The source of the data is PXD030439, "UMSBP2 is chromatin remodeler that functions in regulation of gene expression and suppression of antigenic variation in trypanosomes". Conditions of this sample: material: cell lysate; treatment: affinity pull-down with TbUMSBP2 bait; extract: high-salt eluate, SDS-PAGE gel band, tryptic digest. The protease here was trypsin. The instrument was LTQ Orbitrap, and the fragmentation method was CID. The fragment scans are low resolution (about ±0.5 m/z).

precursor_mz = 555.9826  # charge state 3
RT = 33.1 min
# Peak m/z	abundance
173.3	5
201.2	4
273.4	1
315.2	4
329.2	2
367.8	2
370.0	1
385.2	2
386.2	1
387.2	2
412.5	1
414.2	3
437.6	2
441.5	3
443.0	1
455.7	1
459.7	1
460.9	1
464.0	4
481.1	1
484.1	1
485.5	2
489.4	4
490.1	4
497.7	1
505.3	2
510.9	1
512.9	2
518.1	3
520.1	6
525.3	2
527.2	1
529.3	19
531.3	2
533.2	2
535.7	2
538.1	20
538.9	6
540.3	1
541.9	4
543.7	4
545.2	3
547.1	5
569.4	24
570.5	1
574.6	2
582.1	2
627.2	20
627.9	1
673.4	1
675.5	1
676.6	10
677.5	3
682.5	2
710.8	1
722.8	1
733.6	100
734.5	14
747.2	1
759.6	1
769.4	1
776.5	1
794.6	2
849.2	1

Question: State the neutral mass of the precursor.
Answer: 1664.926 Da, i.e. (m/z − 1.00728) × 3.

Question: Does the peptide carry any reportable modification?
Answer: Modifications to report: none.

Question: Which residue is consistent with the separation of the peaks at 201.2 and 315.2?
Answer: The observed gap, 114.0, agrees with the residue mass of asparagine (N), 114.0.

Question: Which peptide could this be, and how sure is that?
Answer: SINVDPRDPVSVLVR (confidence 99%)

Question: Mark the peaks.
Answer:
- a2, 173.3
- b2, 201.2
- b3, 315.2
- y3, 387.2
- b4, 414.2
- b5, 529.3
- y10++, 569.4
- y11++, 627.2
- y12++, 676.6
- y13++, 733.6

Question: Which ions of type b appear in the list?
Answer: b2, b3, b4 and b5.

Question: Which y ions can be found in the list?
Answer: y3, y10, y11, y12 and y13.

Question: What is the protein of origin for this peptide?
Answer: C2 domain-containing protein (Tb07.28B13.500, Q57WH0), residues 139 to 153.